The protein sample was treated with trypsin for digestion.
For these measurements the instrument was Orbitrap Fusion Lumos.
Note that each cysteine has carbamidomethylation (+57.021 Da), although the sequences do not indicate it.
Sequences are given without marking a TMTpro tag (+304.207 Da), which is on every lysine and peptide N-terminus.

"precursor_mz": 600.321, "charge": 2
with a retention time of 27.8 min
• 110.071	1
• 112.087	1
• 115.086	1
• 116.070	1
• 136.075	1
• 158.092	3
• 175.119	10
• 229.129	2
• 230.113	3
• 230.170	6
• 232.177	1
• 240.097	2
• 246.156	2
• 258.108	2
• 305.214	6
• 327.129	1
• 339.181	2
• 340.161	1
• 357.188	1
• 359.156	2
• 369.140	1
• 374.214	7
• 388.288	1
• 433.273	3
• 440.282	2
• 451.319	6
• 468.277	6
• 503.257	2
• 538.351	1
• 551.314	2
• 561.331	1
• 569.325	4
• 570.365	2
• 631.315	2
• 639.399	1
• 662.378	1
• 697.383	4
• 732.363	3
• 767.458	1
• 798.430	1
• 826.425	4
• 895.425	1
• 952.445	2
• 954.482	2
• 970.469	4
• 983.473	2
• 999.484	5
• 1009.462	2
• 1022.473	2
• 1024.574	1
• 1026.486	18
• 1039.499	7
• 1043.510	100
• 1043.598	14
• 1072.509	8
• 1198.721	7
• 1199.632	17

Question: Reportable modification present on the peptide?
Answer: No.

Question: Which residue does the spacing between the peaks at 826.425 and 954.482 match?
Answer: The gap comes to 128.057. The residue that fits is glutamine (Q), residue mass 128.059.

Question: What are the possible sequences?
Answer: YTQEQAR 99%

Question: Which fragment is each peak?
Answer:
| m/z | ion |
|---|---|
| 112.087 | imm. R-NH3 |
| 136.075 | imm. Y |
| 158.092 | y1-NH3 |
| 175.119 | y1 |
| 229.129 | y2-NH3 |
| 246.156 | y2 |
| 305.214 | cleaved tag |
| 357.188 | y3-NH3 |
| 374.214 | y3 |
| 440.282 | a1 |
| 468.277 | b1 |
| 503.257 | y4 |
| 551.314 | b2-H2O |
| 569.325 | b2 |
| 631.315 | y5 |
| 697.383 | b3 |
| 732.363 | y6 |
| 798.430 | a4 |
| 826.425 | b4 |
| 954.482 | b5 |
| 1199.632 | precursor |

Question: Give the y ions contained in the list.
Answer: y1, y2, y3, y4, y5 and y6.